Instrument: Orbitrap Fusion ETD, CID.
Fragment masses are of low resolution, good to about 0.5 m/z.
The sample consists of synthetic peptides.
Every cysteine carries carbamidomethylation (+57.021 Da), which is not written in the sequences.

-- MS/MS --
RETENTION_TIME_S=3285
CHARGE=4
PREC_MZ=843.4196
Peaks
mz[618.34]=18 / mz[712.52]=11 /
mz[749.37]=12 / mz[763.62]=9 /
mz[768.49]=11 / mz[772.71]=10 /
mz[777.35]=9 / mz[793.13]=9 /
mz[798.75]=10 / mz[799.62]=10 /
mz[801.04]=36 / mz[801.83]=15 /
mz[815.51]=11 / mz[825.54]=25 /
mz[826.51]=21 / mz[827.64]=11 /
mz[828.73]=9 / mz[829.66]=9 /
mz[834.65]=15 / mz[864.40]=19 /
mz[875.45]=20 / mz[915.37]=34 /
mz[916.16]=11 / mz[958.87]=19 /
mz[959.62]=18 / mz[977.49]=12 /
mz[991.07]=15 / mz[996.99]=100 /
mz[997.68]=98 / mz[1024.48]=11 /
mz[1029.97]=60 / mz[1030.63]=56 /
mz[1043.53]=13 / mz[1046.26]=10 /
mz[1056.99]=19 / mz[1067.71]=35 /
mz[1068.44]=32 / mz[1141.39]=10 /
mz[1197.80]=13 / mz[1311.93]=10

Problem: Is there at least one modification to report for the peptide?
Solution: None.

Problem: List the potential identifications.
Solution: GILVNMDNNIIQHYSNHVAFLLDMGELDGK
Probability: 99%

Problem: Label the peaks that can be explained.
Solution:
mz,ion
996.99,y26^3+
1029.97,y27^3+
801.04,y21^3+
1067.71,b19^2+
915.37,y24^3+
864.40,y8
618.34,y6
1197.80,b21^2+ or b11
749.37,y7
977.49,y9
1141.39,b20^2+
1311.93,b23^2+

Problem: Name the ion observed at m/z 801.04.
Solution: m/z: 801.04 | Ion: y21^3+ | Description: the last 21 residues (IIQHYSNHVAFLLDMGELDGK), charge 3+

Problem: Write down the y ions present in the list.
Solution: y6, y7, y8, y9, y21, y24, y26 and y27.

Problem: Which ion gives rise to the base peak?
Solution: m/z: 996.99 | Ion: y26^3+ | Description: the last 26 residues (NMDNNIIQHYSNHVAFLLDMGELDGK), charge 3+

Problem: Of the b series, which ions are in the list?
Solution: b19, b20 and b23.